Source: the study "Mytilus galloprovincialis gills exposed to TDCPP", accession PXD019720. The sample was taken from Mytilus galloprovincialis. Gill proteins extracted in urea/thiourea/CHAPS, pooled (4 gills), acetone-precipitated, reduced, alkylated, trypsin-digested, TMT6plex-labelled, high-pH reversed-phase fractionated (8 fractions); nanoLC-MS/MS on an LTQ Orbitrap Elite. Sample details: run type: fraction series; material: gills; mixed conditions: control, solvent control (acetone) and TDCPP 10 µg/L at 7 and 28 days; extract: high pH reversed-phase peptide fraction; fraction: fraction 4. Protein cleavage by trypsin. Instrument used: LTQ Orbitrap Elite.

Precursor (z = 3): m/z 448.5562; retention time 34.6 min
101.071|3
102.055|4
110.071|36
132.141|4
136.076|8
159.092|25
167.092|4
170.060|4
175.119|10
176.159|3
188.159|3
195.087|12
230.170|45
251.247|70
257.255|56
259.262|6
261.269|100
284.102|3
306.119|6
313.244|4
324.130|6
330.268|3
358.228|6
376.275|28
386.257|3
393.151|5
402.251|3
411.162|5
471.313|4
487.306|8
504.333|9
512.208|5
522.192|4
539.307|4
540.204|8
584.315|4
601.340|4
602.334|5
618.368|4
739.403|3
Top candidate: HGESEWNQK[+229.1629], 0.99
Elemental formula: C55[13C]4H87N16[15N]O19; Calculated mass: 1342.6469 Da; Share of listed intensity explained: 41%; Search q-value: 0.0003; Neutral mass: 1342.647 Da; Order not fixed by the main ion series: H1-G2, W6-N7
Annotation: y1 at 376.275 | y2 at 504.333 | b2 at 195.087 | b3 at 324.130 | b4 at 411.162 | b5 at 540.204 | y2-NH3 at 487.306 | b3-H2O at 306.119 | b4-H2O at 393.151 | b5-H2O at 522.192 | a2 at 167.092 | a5 at 512.208 | imm(Q) at 101.071 | imm(E) at 102.055 | imm(H) at 110.071 | imm(W) at 159.092 | whole tag at 230.170